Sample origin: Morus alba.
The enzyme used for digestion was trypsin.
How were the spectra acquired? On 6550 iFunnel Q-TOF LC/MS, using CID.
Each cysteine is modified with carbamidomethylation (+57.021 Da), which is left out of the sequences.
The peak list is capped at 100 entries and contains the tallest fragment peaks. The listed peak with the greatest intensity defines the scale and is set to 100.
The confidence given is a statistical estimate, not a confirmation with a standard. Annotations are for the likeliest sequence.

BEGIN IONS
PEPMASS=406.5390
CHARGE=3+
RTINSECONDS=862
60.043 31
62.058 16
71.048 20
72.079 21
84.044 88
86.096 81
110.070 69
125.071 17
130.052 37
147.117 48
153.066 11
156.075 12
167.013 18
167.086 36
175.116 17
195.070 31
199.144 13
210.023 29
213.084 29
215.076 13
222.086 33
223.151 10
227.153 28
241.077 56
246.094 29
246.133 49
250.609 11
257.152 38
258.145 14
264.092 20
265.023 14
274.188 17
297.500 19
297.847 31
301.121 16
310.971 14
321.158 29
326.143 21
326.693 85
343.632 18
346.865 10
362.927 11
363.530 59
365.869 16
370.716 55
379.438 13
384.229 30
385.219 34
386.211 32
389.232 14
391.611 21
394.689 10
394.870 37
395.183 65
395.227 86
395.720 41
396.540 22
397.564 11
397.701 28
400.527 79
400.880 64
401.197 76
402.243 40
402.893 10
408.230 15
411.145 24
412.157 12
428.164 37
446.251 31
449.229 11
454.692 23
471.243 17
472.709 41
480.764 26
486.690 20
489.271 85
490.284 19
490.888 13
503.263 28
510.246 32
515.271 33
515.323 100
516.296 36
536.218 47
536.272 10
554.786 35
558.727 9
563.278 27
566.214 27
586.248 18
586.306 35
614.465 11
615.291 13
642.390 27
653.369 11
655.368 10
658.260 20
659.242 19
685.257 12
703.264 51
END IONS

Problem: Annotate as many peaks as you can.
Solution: imm S (60.04), imm V (72.08), a1 (84.04), imm L/I (86.10), imm H (110.07), y1 (175.12), a2 (213.08), b2 (241.08), y2 (274.19), y7^3 (297.50), int. STH (326.14), y5^2 (326.69), b6-NH3^2 (343.63), y3-H2O (384.23), y3-NH3 (385.22), y6^2 (395.23), prec-H2O^3 (400.53), y3 (402.24), b4-H2O (411.15), b8^2 (472.71), y8^2 (489.27), y4 (515.32), b5 (566.21), b6-H2O (685.26), b6 (703.26)

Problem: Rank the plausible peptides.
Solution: {"[Gln->pyro-Glu]-QESTHHIQVR": "99%"}